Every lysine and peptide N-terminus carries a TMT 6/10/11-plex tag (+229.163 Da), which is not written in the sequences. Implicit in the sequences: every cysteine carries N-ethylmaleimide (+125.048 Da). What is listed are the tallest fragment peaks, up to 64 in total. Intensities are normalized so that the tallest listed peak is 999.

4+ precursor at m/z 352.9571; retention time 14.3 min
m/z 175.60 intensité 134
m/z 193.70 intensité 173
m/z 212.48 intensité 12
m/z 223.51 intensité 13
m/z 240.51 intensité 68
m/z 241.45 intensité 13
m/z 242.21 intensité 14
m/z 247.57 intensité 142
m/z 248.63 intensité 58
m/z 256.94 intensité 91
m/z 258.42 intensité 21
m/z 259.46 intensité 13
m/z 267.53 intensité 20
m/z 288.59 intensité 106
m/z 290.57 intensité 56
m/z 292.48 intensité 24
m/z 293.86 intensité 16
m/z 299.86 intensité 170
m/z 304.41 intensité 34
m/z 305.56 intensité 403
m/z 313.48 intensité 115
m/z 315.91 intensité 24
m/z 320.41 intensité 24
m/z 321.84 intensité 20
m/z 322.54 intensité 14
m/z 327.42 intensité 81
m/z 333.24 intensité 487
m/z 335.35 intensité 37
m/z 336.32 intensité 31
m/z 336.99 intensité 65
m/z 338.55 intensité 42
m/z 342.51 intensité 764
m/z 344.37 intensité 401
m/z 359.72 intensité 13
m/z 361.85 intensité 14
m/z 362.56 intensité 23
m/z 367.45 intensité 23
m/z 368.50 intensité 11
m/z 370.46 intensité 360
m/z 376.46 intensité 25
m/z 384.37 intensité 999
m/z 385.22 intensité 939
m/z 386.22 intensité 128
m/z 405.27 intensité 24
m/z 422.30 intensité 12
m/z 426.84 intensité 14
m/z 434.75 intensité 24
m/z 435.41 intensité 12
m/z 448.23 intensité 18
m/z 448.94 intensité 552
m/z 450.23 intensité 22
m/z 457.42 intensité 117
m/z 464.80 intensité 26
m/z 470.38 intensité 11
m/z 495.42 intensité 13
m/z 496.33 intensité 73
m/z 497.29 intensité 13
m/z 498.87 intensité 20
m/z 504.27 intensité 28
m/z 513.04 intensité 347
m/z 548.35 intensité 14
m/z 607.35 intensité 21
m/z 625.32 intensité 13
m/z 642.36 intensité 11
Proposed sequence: RFPHEQPLR
Estimated confidence: very high, 99%
Could also be: none in contention
Theoretical neutral mass: 1407.7938 Da
Mass error: +3.9 ppm
Intensity explained: 26%
Bonds covered: 3 of 8
Protein match: Large ribosomal subunit protein mL38 (Mrpl38, Q8K2M0)
Organism: Mus musculus
Order taken from the database: F2-H4, Q6-R9
Assignments:
193.70: b1(2+)
256.94: y4(2+) or b4(3+)
299.86: b5(3+)
384.37: b4(2+)
448.94: b5(2+)

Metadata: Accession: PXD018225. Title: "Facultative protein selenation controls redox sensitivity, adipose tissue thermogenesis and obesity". Species: Mus musculus. The sample was digested using trypsin. Instrument and fragmentation method: LTQ Orbitrap Velos, CID. Fragments were measured at unit resolution, so match them within 0.5 m/z.